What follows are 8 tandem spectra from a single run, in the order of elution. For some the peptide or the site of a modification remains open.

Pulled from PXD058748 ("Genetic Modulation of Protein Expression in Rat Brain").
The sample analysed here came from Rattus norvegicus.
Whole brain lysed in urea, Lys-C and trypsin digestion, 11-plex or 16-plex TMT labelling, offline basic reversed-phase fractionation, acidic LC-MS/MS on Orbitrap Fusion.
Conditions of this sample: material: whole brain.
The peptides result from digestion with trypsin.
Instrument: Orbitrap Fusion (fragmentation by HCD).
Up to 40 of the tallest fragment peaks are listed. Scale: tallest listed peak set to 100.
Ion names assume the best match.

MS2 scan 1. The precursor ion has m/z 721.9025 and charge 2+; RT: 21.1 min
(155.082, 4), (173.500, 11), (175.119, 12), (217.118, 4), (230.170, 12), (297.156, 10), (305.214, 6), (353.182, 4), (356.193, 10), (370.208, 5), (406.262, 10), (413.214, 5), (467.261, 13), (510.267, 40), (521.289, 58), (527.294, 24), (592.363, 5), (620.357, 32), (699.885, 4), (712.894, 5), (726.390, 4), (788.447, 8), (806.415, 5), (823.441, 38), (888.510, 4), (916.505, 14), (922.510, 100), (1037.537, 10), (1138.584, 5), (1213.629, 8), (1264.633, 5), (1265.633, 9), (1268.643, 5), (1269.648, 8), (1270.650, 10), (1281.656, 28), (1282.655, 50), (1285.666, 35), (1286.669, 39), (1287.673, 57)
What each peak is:
155.082	internal PG
175.119	y1
297.156	internal PAQ
305.214	whole tag
353.182	internal PGPT
356.193	y3-NH3
406.262	b1
413.214	y4-NH3
510.267	y5-NH3
521.289	b2
527.294	y5
592.363	a3
620.357	b3
712.894	prec-H2O++
726.390	y7
788.447	b5
806.415	y8-NH3
823.441	y8
888.510	a6
916.505	b6
922.510	y9
1037.537	y10
Top candidate: (+304.21)-TDVPAQPGPTR
Probability correct: 0.99
Precursor error: +3.8 ppm; Intensity explained: 57%; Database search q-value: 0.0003; From protein: Tripartite motif-containing protein 46 (Trim46, A0A0G2JXN2)

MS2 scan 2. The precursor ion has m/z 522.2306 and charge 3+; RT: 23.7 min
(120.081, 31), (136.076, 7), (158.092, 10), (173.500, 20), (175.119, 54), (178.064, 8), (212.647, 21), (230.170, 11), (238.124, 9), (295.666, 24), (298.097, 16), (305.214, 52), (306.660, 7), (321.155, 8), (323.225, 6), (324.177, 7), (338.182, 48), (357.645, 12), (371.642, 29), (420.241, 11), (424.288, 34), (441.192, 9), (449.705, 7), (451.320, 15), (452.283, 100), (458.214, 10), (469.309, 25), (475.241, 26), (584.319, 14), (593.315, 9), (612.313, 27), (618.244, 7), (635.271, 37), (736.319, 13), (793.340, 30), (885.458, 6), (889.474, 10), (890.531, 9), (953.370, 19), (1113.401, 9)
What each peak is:
120.081	immonium F
136.076	immonium Y
158.092	y1-NH3
175.119	y1
238.124	y3++
298.097	internal C(+57.02)H
305.214	whole tag
321.155	y2-NH3
338.182	y2
424.288	a1
452.283	b1
458.214	y3-NH3
475.241	y3
584.319	a2
612.313	b2
618.244	y4-NH3
635.271	y4
736.319	y5
793.340	y6
953.370	y7
1113.401	y8
Top candidate: (+304.21)-FC(+57.02)C(+57.02)GTC(+57.02)HYR
Probability correct: 0.99
Precursor error: -0.4 ppm; Intensity explained: 70%; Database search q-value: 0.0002; From protein: Shisa family member 7 (Shisa7, D3ZPJ0)

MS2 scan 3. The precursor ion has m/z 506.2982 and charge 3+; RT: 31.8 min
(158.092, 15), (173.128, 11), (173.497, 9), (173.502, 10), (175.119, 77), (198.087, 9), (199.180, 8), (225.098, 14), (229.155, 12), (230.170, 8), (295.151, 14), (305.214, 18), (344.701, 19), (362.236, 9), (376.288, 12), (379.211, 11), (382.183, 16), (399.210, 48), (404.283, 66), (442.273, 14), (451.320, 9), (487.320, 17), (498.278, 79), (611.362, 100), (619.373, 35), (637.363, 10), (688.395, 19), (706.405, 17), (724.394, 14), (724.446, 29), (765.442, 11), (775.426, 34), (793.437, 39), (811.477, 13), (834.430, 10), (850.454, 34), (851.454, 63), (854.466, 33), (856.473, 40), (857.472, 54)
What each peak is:
158.092	y1-NH3
175.119	y1
225.098	internal SH
295.151	y2-NH3
305.214	whole tag
376.288	a1
382.183	y3-NH3
399.210	y3
404.283	b1
487.320	b2-H2O
498.278	y4
611.362	y5
619.373	b3
688.395	b4-H2O
706.405	b4
724.446	y6
765.442	a5
775.426	b5-H2O
793.437	b5
811.477	y7
Top candidate: (+304.21)-VTNSSIIVSHR
Probability correct: 0.99
Precursor error: +2.2 ppm; Intensity explained: 63%; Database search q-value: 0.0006; From protein: F-box only protein 6 (Fbxo6, Q923V4)

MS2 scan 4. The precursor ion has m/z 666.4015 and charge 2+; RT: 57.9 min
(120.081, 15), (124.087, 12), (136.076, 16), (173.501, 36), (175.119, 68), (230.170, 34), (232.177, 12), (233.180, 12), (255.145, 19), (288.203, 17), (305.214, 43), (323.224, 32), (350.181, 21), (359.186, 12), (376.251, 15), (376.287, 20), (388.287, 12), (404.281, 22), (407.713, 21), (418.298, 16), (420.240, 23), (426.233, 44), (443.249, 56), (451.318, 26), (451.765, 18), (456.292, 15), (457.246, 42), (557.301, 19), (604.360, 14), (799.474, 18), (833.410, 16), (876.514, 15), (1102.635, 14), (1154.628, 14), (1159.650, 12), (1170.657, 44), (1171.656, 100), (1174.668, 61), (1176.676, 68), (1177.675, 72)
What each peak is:
175.119	y1
288.203	y2
305.214	whole tag
376.287	a1
404.281	b1
604.360	b3
799.474	y8
Top candidate: (+304.21)-VEALNAAALR
Probability correct: 0.90
Precursor error: -0.7 ppm; Intensity explained: 18%; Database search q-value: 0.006; From protein: Spectrin, beta, non-erythrocytic 4 (Sptbn4, A0A0G2K677)

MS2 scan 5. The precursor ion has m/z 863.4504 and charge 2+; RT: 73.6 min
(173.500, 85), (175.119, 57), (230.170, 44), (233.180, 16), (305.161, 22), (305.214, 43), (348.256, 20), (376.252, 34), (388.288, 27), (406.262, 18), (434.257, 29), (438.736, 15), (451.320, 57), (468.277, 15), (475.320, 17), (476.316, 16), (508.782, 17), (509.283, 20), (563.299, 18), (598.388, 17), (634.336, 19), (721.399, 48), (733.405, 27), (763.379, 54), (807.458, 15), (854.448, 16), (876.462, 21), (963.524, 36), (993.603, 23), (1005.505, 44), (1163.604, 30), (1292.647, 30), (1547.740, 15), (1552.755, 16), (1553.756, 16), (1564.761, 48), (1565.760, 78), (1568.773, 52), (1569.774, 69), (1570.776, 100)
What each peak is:
175.119	y1
305.161	y2-NH3
305.214	whole tag
406.262	a1
434.257	b1
563.299	b2
634.336	b3
721.399	y6
763.379	b4
854.448	prec-H2O++
876.462	b5
963.524	y8
1005.505	b6
1163.604	y10
1292.647	y11
Top candidate: (+304.21)-EEAELEVNSVFR
Probability correct: 0.99
Precursor error: -2.5 ppm; Intensity explained: 36%; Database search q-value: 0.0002; From protein: UMP-CMP kinase 2, mitochondrial (Cmpk2, D3ZC63)

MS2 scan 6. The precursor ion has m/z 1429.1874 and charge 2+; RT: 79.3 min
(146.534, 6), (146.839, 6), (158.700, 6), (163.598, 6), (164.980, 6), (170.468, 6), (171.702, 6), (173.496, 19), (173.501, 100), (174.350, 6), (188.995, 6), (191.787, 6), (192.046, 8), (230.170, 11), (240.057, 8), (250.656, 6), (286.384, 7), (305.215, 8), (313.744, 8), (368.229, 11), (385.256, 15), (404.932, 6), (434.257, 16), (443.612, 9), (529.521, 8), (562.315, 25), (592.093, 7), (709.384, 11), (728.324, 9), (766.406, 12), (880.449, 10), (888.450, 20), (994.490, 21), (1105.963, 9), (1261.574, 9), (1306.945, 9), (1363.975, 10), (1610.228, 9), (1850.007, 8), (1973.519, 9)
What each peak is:
305.215	whole tag
368.229	y3-NH3
385.256	y3
434.257	b1
562.315	b2
709.384	b3
766.406	b4
880.449	b5
888.450	y8
994.490	b6
1261.574	y12
Top candidate: (+304.21)-EQFGNNPFSSLAGNSDNSSSQPLR
Probability correct: 0.90
Precursor error: +0.1 ppm; Intensity explained: 33%; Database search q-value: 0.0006; From protein: Ubiquilin-4 (Ubqln4, D4A3P1)

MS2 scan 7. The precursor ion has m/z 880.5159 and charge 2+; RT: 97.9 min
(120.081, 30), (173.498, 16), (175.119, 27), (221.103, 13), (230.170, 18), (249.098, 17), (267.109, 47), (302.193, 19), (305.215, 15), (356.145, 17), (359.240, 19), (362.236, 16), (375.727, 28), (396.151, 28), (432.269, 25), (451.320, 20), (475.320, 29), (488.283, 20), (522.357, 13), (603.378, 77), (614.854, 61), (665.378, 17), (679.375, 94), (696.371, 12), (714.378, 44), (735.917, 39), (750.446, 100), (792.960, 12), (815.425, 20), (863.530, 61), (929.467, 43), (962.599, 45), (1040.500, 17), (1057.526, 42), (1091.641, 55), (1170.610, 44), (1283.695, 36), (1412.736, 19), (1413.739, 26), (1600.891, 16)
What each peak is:
120.081	immonium F
305.215	whole tag
451.320	y1
522.357	y2
Top candidate: (+304.21)-FQDVLMSLAK(+304.21)
Probability correct: 0.60
Probably mixed in: (+304.21)-GIQFLVEHELLQNTPEEIAR (3+), giving y1 175.119, y3 359.240, b2 475.320, y4 488.283, b3 603.378, y6 714.378, b4 750.446, y7 815.425, b5 863.530, y8 929.467, b6 962.599, y9 1057.526, b7 1091.641, y10 1170.610, y11 1283.695, y12 1412.736

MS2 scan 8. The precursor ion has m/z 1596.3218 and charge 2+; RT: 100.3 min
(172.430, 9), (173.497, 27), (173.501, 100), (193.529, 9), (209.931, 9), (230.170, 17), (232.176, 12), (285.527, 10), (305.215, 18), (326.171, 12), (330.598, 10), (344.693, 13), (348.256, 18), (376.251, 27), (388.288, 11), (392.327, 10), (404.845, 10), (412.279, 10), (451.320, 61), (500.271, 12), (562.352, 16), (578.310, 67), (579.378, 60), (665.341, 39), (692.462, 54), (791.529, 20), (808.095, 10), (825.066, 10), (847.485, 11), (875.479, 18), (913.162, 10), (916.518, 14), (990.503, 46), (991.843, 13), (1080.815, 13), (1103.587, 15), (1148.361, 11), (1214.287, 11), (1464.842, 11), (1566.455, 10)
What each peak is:
305.215	whole tag
326.171	internal PID
348.256	a1
376.251	b1
451.320	y1
562.352	y2-NH3
578.310	b3
579.378	y2
665.341	b4
692.462	y3
791.529	y4
847.485	a6
875.479	b6
990.503	b7
1103.587	b8
Top candidate: (+304.21)-ASDSPIDLFC(+57.02)GDFVGDISEAVIQK(+304.21)
Probability correct: 0.90
Precursor error: -2.0 ppm; Intensity explained: 56%; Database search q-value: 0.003; From protein: Guanine deaminase (Gda, Q9WTT6)